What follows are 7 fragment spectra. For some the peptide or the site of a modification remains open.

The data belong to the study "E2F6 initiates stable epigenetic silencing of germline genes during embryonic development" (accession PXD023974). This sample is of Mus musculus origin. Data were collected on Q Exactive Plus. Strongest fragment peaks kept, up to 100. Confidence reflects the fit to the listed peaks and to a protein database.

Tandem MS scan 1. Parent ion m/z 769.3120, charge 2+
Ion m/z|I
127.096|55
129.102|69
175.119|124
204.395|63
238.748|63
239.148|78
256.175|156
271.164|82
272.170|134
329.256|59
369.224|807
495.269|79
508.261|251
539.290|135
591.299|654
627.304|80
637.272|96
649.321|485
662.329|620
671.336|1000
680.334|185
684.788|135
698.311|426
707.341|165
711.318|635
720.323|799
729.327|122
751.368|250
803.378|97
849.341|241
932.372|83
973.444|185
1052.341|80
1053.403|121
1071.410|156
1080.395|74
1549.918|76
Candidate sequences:
#1 VRHDT(ph)PDTS(ph)PPR, 95%
Source protein: BUD13 homolog (Bud13, Q8R149)
Explained peaks:
369.224  y(3)
720.323  precursor-H3PO4 2+
591.299  b(5)-H3PO4
508.261  b(4)
751.368  y(7)-H3PO4
849.341  y(7)
256.175  b(2)
1071.410  b(9)-H3PO4
539.290  y(5)-H3PO4
272.170  y(2)
175.119  y(1)
803.378  b(7)-H3PO4
637.272  y(5)
932.372  y(8)-H3PO4
239.148  b(2)-NH3

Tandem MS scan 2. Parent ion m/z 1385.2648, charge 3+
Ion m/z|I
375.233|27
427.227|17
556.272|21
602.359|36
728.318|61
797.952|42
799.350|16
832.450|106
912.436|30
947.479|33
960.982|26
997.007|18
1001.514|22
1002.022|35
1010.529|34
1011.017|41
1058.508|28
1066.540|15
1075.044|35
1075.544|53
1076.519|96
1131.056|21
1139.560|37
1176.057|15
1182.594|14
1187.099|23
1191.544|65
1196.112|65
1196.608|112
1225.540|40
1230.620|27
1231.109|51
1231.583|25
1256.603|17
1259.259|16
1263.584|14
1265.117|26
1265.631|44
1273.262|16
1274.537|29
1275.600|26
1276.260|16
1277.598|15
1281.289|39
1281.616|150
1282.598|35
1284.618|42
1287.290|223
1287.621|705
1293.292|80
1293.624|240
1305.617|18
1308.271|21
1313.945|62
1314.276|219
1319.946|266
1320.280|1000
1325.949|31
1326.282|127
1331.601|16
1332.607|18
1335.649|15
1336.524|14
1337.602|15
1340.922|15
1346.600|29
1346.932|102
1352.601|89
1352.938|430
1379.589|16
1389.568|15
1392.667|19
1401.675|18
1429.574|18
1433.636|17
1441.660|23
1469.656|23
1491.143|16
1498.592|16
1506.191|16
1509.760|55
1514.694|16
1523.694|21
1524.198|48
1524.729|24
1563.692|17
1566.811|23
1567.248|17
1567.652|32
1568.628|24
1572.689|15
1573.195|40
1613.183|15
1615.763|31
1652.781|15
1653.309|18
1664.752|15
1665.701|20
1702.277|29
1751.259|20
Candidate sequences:
#1 IGQQEGDAISERPKPGEKVEELS(ph)S(ph)GT(ph)DEDTENLTVR, 99%
Source protein: LINE-1 type transposase domain-containing protein 1 (L1td1, Q587J6)
Explained peaks:
1196.608  b(22) 2+ M+1
832.450  y(7)
1076.519  y(9)
1352.601  precursor-H3PO4 3+
1191.544  y(10)
1196.112  b(22) 2+
728.318  b(7)
1509.760  b(14)
1075.544  b(20) 2+ M+1
1231.109  b(23)-H3PO4 2+ M+1
1284.618  b(12)
1011.017  b(19) 2+ M+1
1573.195  y(27)-H3PO4 2+ M+1
1139.560  b(21) 2+
602.359  y(5)
1002.022  b(19)-NH3 2+
1075.044  b(20) 2+
1010.529  b(19) 2+
947.479  y(8)
912.436  b(9)
1058.508  y(9)-H2O
1230.620  b(23)-H3PO4 2+
375.233  y(3)
960.982  b(18) 2+
1187.099  b(22)-H2O 2+
1001.514  b(19)-H2O 2+
1131.056  b(21)-NH3 2+
556.272  b(5)
1332.607  y(12)-H3PO4 M+1
1429.574  y(12)
1256.603  a(12)
427.227  b(4)
799.350  b(8)
1498.592  y(13)-H3PO4
1331.601  y(12)-H3PO4
1379.589  precursor-NH3 3+
1613.183  y(27)-NH3 2+
1572.689  y(27)-H3PO4 2+
1664.752  y(29)-H3PO4 2+
1066.540  b(20)-NH3 2+

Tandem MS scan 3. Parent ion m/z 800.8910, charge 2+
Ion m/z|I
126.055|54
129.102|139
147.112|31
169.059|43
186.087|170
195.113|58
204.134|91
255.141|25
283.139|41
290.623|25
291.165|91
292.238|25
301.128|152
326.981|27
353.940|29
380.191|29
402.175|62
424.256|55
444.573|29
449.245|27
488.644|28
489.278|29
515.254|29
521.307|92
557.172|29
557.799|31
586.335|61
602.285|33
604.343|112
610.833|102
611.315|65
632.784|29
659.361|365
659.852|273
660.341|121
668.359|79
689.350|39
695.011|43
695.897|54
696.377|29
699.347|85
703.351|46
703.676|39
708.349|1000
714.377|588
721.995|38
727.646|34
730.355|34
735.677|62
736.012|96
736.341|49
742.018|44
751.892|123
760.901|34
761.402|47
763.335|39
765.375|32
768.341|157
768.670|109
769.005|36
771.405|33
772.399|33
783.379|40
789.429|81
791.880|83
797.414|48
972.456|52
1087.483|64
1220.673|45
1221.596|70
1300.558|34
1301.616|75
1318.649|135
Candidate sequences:
#1 ANPPPTKT(ph)PPASASGK, 90%
#2 ANPPPT(ph)KTPPASASGK, 5%
Source protein: Treacle protein (Tcof1, O08784)
Explained peaks for the first candidate:
708.349  y(14) 2+
714.377  y(8)
659.361  y(14)-H3PO4 2+
659.852  y(14)-H3PO4 2+ M+1
186.087  b(2)
129.102  y(1)-H2O
1318.649  y(13)
751.892  precursor-H3PO4 2+
610.833  y(13)-H3PO4 2+
521.307  int. PPPTK
204.134  y(2)
291.165  y(3)
791.880  precursor-H2O 2+
789.429  b(8)-H3PO4
1301.616  y(13)-NH3
1221.596  y(12)
195.113  int. PP
424.256  int. PPTK
797.414  y(9)-H3PO4
1220.673  y(13)-H3PO4
169.059  b(2)-NH3
283.139  b(3)
689.350  b(7)-NH3
602.285  y(12)-H2O 2+
765.375  y(15) 2+
147.112  y(1)
380.191  b(4)
696.377  y(8)-H2O
449.245  y(5)
255.141  a(3)

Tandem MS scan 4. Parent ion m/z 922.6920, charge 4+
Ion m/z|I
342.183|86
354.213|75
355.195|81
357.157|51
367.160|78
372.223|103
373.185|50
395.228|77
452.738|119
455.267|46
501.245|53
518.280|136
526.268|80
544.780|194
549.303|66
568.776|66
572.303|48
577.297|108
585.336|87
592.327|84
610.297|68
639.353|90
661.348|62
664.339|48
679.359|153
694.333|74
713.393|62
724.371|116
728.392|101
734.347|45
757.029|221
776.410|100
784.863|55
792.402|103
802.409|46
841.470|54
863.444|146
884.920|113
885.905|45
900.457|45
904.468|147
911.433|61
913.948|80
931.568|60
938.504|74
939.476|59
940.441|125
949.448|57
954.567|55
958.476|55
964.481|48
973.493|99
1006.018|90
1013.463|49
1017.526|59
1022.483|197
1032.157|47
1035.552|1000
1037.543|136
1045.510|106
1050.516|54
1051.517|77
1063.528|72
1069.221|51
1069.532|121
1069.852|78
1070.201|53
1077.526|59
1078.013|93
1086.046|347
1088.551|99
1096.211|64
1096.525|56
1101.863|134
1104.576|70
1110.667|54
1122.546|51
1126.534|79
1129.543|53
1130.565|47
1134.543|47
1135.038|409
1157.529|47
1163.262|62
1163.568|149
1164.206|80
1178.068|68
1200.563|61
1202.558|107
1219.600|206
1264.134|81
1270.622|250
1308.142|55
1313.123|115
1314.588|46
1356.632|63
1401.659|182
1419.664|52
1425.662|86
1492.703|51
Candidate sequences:
#1 EAPSPLMIHSPQMPQFQSLTHQS(ph)PPQQNVQPK, 95%
Source protein: Bromodomain-containing protein 4 (Brd4, Q9ESU6)
Explained peaks:
1035.552  y(9)
1135.038  y(19) 2+
1086.046  y(19)-H3PO4 2+
1270.622  b(12)-H2O
757.029  y(19) 3+
1022.483  y(17) 2+
1401.659  b(13)-H2O
679.359  int. PLMIHS
518.280  y(9) 2+
1101.863  y(28) 3+
940.441  y(16)-NH3 2+
1313.123  y(22) 2+
884.920  y(15) 2+
577.297  b(6)-H2O
1202.558  y(10)
1045.510  b(10)-H2O
372.223  y(3)
973.493  y(17)-H3PO4 2+
1078.013  y(18)-NH3 2+
639.353  int. PSPLMI
585.336  y(5)
342.183  int. PLM
592.327  int. PLMIH
1264.134  y(22)-H3PO4 2+
355.195  y(3)-NH3
526.268  int. PSPLM
1126.534  y(19)-NH3 2+
367.160  b(4)-H2O
395.228  int. PSPL
1051.517  b(19)-H2O 2+
354.213  y(3)-H2O
938.504  y(8)
1063.528  b(10)
1104.576  y(10)-H3PO4
1356.632  y(23) 2+
713.393  y(6)
1200.563  y(20) 2+
958.476  b(9)-H2O
784.863  y(13) 2+
501.245  int. PQFQ
1419.664  b(13)
357.157  int. PQM
373.185  int. PQF
664.339  int. PPQQNV
455.267  int. PLMI
734.347  y(12) 2+

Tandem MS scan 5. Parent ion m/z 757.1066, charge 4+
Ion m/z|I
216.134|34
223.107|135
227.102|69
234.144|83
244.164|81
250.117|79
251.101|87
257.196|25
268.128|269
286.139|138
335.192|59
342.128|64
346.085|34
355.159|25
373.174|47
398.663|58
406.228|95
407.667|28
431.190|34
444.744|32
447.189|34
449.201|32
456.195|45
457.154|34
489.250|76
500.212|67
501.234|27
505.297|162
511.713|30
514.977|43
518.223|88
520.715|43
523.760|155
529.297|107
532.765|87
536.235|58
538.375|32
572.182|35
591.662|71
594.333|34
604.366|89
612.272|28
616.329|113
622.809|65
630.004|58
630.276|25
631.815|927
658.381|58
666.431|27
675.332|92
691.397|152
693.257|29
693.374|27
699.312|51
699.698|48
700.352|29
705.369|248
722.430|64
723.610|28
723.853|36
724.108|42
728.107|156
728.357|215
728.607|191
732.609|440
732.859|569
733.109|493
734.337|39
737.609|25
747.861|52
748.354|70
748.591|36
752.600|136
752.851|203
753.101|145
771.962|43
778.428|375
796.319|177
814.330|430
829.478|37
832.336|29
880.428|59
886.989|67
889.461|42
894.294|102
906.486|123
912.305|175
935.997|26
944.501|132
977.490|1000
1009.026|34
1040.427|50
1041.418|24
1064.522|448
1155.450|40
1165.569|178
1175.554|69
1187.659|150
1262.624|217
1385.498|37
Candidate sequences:
#1 ESRQES(ph)DPEDDDVKKPALQSSVVATSK, 90%
#2 ES(ph)RQESDPEDDDVKKPALQSSVVATSK, 5%
Source protein: Pinin (Pnn, O35691)
Explained peaks for the first candidate:
732.859  precursor-H3PO4 4+ M+1
733.109  precursor-H3PO4 4+ M+2
732.609  precursor-H3PO4 4+
814.330  b(7)-H3PO4
778.428  y(8)
705.369  y(20) 3+
752.851  precursor-NH3 4+
912.305  b(7)
505.297  y(5)
691.397  y(7)
1187.659  y(12)
753.101  precursor-NH3 4+ M+1
752.600  precursor-H2O 4+
944.501  y(18) 2+
906.486  y(9)
894.294  b(7)-H2O
406.228  y(4)
604.366  y(6)
234.144  y(2)
591.662  y(17) 3+
886.989  y(17) 2+
342.128  int. DPE
722.430  y(14) 2+
335.192  y(3)
658.381  y(13) 2+
630.004  y(18) 3+
1040.427  b(9)-H3PO4
456.195  b(8)-H3PO4 2+
514.977  y(15) 3+
520.715  b(9)-H3PO4 2+
771.962  y(15) 2+
889.461  y(9)-NH3
1155.450  b(10)-H3PO4
1385.498  b(12)-H3PO4
829.478  y(16) 2+
572.182  int. PEDDD
594.333  y(12) 2+
457.154  int. DPED
1009.026  y(19) 2+
216.134  y(2)-H2O
346.085  int. DDD
444.744  y(9)-H2O 2+
693.257  b(12)-H3PO4 2+
612.272  b(5)-H2O
407.667  b(7)-H3PO4 2+
501.234  int. SRQE
935.997  y(18)-NH3 2+
1041.418  b(9)-H3PO4 M+1

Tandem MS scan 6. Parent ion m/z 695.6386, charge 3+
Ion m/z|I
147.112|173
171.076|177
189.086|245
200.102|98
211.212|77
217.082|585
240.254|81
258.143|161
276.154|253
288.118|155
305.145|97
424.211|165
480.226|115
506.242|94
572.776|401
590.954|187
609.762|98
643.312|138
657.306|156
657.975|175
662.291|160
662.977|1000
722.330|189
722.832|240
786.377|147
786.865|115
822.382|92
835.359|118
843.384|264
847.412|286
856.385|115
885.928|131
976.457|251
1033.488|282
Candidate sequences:
#1 TDAQKTES(ph)PAEGKEQEEK, 85%
#2 TDAQKT(ph)ESPAEGKEQEEK, 10%
Source protein: Matrin-3 (Matr3, Q8K310)
Explained peaks for the first candidate:
662.977  precursor-H3PO4 3+
217.082  b(2)
572.776  y(10) 2+
847.412  y(7)
843.384  b(8)-H3PO4
276.154  y(2)
976.457  y(8)
189.086  a(2)
722.832  y(13)-H3PO4 2+ M+1
722.330  y(13)-H3PO4 2+
147.112  y(1)
424.211  y(7) 2+
258.143  y(2)-H2O
662.291  y(5)
288.118  b(3)
786.377  y(14)-H3PO4 2+
885.928  y(16)-H3PO4 2+
835.359  y(14) 2+
856.385  b(16)-H3PO4 2+
786.865  y(14)-H3PO4 2+ M+1
200.102  int. AQ
506.242  b(10)-H3PO4 2+

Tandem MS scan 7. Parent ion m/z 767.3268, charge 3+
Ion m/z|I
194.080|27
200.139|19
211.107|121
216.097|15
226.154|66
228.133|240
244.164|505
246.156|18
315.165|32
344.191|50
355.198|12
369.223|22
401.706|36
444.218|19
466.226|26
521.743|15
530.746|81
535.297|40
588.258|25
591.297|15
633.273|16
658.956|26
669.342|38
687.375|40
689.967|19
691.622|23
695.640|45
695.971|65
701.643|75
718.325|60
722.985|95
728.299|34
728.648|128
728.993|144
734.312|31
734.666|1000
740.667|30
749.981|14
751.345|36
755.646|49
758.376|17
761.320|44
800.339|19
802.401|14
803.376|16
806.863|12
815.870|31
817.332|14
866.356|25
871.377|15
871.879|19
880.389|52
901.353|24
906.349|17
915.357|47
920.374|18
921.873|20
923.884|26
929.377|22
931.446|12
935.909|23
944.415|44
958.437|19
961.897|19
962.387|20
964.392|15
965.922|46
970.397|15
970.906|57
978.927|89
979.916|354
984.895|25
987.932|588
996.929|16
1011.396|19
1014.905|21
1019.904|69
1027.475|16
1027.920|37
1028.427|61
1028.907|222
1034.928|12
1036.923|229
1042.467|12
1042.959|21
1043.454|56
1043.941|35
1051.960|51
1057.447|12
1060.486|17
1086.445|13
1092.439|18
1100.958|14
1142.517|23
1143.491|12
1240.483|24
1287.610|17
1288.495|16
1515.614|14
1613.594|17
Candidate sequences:
#1 VQSQEETRS(ph)DEEDRASEPK, 60%
#2 VQSQEET(ph)RSDEEDRASEPK, 35%
Source protein: Zinc finger CCCH domain-containing protein 18 (Zc3h18, Q0P678)
Explained peaks for the first candidate:
734.666  precursor-H3PO4 3+
987.932  y(17)-H3PO4 2+
244.164  y(2)
979.916  b(17)-H3PO4 2+
228.133  b(2)
1036.923  y(17) 2+
1028.907  b(17) 2+
211.107  b(2)-NH3
530.746  y(9) 2+
1019.904  b(17)-H2O 2+
226.154  y(2)-H2O
1028.427  y(17)-H2O 2+ M+1
1043.454  y(9)-NH3
880.389  y(15)-H3PO4 2+
1051.960  y(18)-H3PO4 2+
344.191  y(6) 2+
761.320  precursor-H2O 3+
944.415  y(16)-H3PO4 2+
687.375  y(6)
1027.920  y(17)-H2O 2+
751.345  y(13)-H3PO4 2+
401.706  y(7) 2+
315.165  b(3)
734.312  y(18) 3+
815.870  y(14)-H3PO4 2+
466.226  y(8) 2+
984.895  y(16)-NH3 2+
588.258  y(10) 2+
1240.483  b(10)
691.622  y(17) 3+
1142.517  b(10)-H3PO4
929.377  y(15) 2+
871.879  b(15)-H3PO4 2+
800.339  y(13) 2+
200.139  a(2)
444.218  int. RASE
920.374  y(15)-H2O 2+
1092.439  y(18)-NH3 2+
1060.486  y(9)
1613.594  b(13)
1027.475  b(9)-H3PO4
216.097  int. QS
964.392  b(16) 2+
521.743  y(9)-H2O 2+
1100.958  y(18) 2+
1515.614  b(13)-H3PO4
802.401  y(7)
931.446  y(8)
1042.467  y(9)-H2O
355.198  y(3)-H2O